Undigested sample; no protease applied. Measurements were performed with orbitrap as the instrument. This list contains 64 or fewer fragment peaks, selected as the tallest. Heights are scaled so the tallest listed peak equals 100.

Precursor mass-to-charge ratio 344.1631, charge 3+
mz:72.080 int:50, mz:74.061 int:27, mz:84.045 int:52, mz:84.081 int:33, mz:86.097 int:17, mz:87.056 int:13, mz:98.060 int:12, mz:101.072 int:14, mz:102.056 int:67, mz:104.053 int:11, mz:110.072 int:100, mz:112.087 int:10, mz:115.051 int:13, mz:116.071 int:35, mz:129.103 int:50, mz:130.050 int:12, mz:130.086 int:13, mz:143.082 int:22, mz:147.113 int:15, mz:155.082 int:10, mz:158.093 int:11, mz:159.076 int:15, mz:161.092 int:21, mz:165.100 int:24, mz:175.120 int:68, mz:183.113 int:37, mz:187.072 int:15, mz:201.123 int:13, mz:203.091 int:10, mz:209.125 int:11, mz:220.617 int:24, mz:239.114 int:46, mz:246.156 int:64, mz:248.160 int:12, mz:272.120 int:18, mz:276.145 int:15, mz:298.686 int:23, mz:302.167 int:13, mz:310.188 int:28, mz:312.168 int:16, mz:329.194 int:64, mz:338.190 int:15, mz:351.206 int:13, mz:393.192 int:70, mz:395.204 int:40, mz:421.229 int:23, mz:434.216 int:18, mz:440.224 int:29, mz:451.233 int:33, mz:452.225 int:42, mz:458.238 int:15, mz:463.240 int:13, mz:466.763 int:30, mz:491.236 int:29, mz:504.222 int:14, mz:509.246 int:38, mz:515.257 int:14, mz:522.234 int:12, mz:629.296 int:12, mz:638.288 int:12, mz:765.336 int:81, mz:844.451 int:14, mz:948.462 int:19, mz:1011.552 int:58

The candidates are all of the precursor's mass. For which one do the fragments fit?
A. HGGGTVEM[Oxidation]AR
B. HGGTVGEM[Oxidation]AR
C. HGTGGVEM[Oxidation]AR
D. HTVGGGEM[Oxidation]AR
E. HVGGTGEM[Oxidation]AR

D fits best.

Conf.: almost certain, 99%
Peak assignments:
175.120 → y1 +R
246.156 → y2 +A
393.192 → y3 +M[Oxidation]
522.234 → y4 +E
239.114 → b2 +HT
395.204 → b4 +VG
452.225 → b5 +G
509.246 → b6 +G
638.288 → b7 +E
158.093 → y1-NH3
329.194 → y3-CH4SO
458.238 → y4-CH4SO
504.222 → y4-H2O
515.257 → y5-CH4SO
629.296 → y7-CH4SO
434.216 → b5-H2O
491.236 → b6-H2O
310.188 → a3
72.080 → imm V
74.061 → imm T
84.045 → imm E-H2O
102.056 → imm E
104.053 → imm M
110.072 → imm H
112.087 → imm R-NH3